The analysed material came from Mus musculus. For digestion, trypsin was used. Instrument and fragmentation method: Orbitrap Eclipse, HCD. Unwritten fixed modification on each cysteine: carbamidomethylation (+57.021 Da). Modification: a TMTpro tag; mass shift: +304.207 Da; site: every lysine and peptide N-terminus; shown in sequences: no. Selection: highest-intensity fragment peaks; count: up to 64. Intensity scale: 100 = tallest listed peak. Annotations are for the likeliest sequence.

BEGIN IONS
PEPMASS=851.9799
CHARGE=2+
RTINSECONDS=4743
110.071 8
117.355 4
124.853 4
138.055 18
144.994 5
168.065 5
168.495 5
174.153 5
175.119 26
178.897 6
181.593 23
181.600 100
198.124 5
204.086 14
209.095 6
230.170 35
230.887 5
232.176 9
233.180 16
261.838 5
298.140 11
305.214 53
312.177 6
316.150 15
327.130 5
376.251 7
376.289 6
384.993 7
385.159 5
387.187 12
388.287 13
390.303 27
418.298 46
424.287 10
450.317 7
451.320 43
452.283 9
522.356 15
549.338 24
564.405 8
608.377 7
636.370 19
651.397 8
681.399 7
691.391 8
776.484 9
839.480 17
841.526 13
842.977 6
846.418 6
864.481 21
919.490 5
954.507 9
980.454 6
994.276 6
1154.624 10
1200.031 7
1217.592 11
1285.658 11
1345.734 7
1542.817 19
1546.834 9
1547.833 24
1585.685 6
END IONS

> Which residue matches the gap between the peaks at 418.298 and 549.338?
It works out to 131.040, which fits methionine (M) (residue mass 131.040).

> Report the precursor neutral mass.
Using (m/z − 1.00728) × 2, the mass is 1701.945 Da.

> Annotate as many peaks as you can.
- 298.140: SID-H2O internal
- 305.214: whole tag
- 316.150: SID internal
- 390.303: a1
- 418.298: b1
- 451.320: y1
- 522.356: y2
- 549.338: b2
- 608.377: a3
- 636.370: b3
- 651.397: y3
- 839.480: y5
- 842.977: precursor-H2O++
- 864.481: b5
- 954.507: y6
- 1154.624: y8
- 1285.658: y9

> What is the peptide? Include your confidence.
1. IMSIDTSEAK 99%

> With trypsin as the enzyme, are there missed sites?
No missed cleavages.

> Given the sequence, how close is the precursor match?
The error is -0.9 ppm relative to the theoretical m/z of 851.9807.